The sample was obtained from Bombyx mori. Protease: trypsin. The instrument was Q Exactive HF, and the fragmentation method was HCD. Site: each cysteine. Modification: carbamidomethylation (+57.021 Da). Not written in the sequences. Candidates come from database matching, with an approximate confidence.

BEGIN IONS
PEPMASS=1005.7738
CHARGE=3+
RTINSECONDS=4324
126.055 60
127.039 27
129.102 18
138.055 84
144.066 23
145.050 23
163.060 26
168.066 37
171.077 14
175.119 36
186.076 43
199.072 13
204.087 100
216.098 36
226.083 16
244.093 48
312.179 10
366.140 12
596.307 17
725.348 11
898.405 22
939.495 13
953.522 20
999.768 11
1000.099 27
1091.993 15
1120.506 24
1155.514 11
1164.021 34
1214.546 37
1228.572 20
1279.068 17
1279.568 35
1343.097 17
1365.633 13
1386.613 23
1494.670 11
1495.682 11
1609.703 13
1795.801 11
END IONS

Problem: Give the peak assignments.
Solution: 244.093 b2, 1214.546 y22++, 216.098 a2, 175.119 y1, 1279.568 y23++ M+1, 1164.021 y21++, 1000.099 parent-NH3+++, 1120.506 y20++, 1386.613 y26++, 898.405 y15++, 1228.572 y10, 1343.097 y25++, 1279.068 y23++, 596.307 y4, 226.083 b2-H2O, 1091.993 y19++, 1365.633 y11, 1609.703 y13, 1795.801 y15, 999.768 parent-H2O+++, 1495.682 y12 M+1, 725.348 y5, 1155.514 y21-NH3++, 1494.670 y12, 312.179 y2

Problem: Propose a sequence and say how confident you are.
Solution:
1) NESGAETSGSNSVSVDEHSSDTIEHFHR - high, 99%

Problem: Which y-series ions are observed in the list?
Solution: y1, y2, y4, y5, y10, y11, y12, y13, y15, y19, y20, y21, y22, y23, y25 and y26.